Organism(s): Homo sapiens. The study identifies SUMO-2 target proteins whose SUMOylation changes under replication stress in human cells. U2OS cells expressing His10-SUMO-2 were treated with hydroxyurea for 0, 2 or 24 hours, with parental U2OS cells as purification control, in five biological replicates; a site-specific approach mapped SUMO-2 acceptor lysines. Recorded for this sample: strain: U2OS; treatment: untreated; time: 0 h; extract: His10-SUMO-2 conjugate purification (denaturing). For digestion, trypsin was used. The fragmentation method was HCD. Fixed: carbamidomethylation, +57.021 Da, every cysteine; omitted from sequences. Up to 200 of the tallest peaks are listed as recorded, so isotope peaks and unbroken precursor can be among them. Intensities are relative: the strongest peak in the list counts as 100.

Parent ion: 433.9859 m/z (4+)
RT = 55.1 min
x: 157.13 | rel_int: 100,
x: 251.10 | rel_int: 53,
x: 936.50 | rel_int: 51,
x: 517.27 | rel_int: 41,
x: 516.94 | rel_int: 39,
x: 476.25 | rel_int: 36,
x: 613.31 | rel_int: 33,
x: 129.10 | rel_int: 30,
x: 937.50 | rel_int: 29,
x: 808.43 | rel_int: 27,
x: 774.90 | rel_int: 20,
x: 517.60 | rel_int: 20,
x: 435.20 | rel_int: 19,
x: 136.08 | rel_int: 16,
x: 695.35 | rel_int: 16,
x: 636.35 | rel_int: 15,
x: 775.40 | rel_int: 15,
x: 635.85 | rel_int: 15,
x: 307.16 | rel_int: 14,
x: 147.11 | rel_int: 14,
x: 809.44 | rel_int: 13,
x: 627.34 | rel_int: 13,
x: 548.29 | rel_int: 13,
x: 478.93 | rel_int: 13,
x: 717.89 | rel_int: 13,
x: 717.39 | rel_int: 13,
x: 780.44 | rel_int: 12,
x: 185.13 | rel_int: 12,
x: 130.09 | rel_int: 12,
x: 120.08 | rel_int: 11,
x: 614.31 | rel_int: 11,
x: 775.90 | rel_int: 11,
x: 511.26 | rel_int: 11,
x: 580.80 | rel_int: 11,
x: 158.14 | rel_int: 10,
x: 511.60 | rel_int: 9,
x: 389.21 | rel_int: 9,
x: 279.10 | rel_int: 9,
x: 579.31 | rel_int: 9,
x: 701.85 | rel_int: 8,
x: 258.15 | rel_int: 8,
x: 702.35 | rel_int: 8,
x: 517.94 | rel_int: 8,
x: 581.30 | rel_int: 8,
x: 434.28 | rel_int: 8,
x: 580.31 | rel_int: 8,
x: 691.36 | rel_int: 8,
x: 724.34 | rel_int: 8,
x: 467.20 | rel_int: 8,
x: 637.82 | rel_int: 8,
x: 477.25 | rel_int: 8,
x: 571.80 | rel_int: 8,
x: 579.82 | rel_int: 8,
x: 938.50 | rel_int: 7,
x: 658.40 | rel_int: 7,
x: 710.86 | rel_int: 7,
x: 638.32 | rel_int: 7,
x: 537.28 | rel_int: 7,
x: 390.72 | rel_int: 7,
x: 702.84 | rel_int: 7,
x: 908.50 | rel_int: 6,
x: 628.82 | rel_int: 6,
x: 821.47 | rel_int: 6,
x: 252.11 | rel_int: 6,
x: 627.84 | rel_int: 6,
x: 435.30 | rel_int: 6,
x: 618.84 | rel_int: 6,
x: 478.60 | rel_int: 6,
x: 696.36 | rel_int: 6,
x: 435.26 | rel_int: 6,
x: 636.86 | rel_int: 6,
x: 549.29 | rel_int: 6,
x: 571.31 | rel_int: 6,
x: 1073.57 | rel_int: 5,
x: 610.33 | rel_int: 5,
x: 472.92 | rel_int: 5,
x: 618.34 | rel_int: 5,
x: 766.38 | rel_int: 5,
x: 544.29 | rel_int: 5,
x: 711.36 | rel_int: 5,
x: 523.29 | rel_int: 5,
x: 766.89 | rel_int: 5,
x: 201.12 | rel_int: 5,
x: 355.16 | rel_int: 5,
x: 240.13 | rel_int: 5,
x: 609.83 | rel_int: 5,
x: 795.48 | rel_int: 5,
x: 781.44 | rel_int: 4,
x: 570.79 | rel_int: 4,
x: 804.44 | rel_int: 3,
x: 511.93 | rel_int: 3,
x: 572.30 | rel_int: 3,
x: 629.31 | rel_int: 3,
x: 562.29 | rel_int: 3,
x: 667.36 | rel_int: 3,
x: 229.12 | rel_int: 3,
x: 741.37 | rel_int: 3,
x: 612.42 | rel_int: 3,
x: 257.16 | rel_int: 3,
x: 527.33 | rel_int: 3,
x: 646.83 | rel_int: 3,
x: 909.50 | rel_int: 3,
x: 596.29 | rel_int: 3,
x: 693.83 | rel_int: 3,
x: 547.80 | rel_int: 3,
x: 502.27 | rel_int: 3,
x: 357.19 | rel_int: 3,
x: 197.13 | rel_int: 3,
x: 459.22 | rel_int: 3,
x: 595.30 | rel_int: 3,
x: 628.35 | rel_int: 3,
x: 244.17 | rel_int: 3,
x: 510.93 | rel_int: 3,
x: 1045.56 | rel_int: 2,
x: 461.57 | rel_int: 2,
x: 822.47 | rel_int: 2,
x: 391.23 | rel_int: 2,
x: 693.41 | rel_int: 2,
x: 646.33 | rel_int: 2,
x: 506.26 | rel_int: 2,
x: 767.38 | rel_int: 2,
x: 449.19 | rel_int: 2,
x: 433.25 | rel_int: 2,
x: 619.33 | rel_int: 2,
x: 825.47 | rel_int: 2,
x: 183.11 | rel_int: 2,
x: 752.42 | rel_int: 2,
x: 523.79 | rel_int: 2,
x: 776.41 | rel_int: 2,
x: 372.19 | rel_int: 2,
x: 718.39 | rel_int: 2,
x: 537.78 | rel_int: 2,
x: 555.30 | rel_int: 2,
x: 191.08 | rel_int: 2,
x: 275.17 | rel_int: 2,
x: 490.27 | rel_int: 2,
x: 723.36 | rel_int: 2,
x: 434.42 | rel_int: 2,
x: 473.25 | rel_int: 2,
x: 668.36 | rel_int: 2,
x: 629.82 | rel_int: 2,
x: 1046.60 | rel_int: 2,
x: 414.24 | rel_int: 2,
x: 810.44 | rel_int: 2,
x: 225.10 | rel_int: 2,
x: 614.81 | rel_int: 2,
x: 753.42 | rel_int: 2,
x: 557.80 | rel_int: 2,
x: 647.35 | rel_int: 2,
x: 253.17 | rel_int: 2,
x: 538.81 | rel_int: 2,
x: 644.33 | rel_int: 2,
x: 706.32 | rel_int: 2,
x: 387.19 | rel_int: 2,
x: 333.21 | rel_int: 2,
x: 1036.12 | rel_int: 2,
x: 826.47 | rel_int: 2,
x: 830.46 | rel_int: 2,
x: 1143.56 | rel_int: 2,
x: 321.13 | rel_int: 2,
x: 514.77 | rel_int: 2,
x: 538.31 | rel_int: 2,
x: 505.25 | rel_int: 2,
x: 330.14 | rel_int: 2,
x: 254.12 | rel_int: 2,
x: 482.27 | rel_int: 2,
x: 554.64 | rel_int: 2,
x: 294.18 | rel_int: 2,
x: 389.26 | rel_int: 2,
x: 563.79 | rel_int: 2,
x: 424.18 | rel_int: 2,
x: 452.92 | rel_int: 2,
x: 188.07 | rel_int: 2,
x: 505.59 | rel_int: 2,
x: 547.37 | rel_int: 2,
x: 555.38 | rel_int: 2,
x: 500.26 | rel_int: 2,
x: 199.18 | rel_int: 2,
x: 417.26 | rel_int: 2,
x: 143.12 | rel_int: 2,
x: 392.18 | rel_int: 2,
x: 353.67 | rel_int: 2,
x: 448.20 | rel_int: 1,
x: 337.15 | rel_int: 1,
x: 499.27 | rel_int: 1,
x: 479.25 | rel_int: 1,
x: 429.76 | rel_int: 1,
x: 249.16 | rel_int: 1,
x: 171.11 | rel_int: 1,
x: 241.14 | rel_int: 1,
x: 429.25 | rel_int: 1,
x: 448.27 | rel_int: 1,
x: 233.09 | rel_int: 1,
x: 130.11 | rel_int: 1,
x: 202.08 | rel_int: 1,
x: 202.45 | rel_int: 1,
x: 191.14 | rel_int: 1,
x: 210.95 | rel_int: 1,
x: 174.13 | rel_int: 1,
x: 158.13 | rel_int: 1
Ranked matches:
- AIDYIRFLQHSNQK, probability 99%
Modifications: none; Calculated monoisotopic mass: 1731.9057 Da; Share of listed intensity explained: 54%; Backbone bonds with an ion: 11 of 13; Protein match: Sterol regulatory element-binding protein 1 (SREBF1, P36956); Position in protein: 366-379; Organism: Homo sapiens
Annotated peaks:
y1+	147.11
y2+	275.17
y3+	389.21
y4+	476.25
y5+	613.31
y5++	307.16
y6+	741.37
y9++	579.31
y10++	635.85
y11++	717.39
y11+++	478.60
y12++	774.90
y12+++	516.94
y13+++	554.64
b2+	185.13
y1-H2O+	129.10
y1-NH3+	130.09
y2-H2O+	257.16
y2-NH3+	258.15
y3-NH3+	372.19
y4-NH3+	459.22
y5-H2O+	595.30
y5-NH3+	596.29
y6-H2O+	723.36
y6-NH3+	724.34
y9-NH3++	570.79
y10-NH3++	627.34
y12-NH3++	766.38
a2+	157.13
internal-ID-CO	201.12
internal-SN	202.08
internal-HS	225.10
internal-ID	229.12
internal-DY-CO	251.10
internal-DY	279.10
internal-SNQ	330.14
internal-IDY	392.18
internal-QHSN	467.20
internal-DYIR	548.29
imm(F)	120.08
imm(Y)	136.08
y1-H2O+ M+1	130.11
a2+ M+1	158.14
internal-DY-CO M+1	252.11
y4+ M+1	477.25
y12+++ M+1	517.27
y12+++ M+2	517.60
y12+++ M+3	517.94
internal-DYIR M+1	549.29
y9++ M+1	579.82
y5+ M+1	614.31
y10-NH3++ M+1	627.84
y10-NH3++ M+2	628.35
y10++ M+1	636.35
y10++ M+2	636.86
y11++ M+1	717.89
y11++ M+2	718.39
y12++ M+1	775.40
y12++ M+2	775.90
y12++ M+3	776.41